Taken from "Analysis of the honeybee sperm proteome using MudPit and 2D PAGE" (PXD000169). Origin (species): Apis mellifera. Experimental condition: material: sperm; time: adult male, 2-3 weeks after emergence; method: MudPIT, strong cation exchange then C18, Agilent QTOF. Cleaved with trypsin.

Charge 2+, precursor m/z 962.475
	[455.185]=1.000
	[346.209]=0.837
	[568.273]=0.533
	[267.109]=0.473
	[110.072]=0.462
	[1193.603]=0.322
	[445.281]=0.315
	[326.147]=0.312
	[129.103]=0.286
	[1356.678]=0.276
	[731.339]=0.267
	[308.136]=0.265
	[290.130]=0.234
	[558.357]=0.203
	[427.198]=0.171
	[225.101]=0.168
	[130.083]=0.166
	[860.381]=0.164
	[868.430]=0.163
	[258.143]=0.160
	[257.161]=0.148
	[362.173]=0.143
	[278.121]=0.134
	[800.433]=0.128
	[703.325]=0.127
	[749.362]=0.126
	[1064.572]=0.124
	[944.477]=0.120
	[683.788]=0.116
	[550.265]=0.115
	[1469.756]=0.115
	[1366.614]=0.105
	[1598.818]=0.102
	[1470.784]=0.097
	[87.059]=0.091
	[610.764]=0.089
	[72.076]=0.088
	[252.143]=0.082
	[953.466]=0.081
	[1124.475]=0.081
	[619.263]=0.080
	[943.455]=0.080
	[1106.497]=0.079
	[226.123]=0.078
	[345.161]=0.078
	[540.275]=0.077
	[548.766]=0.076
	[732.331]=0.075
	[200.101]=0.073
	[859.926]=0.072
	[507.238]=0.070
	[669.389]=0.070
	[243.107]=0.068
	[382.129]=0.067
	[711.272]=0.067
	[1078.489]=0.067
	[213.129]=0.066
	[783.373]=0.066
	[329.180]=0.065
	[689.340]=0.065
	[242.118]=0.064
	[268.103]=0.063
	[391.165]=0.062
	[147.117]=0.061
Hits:
1. TSHELYETYNQLVAQK	secure, 99%
Mods: none
Formula: C85H130N22O29
Share of listed intensity explained: 80%
Neutral mass: 1922.935 Da
Ion assignments: 147.12 (y1), 346.21 (y3), 445.28 (y4), 558.36 (y5), 800.43 (y7), 1064.57 (y9), 1193.60 (y10), 1356.68 (y11), 1469.76 (y12), 1598.82 (y13), 868.43 (y14++), 326.15 (b3), 455.19 (b4), 568.27 (b5), 731.34 (b6), 860.38 (b7), 1124.48 (b9), 1366.61 (b11), 683.79 (b11++), 129.10 (y1-H2O), 130.08 (y1-NH3), 257.16 (y2-H2O), 258.14 (y2-NH3), 329.18 (y3-NH3), 669.39 (y6-NH3), 859.93 (y14-NH3++), 308.14 (b3-H2O), 550.27 (b5-H2O), 1106.50 (b9-H2O), 610.76 (b10-H2O++), 427.20 (a4), 540.28 (a5), 953.47 (precursor-H2O++), 200.10 (internal AQ), 225.10 (internal SH), 243.11 (internal NQ), 267.11 (internal HE), 507.24 (internal LYET), 110.07 (imm H), 732.33 (b6 isotope), 1470.78 (y12 isotope)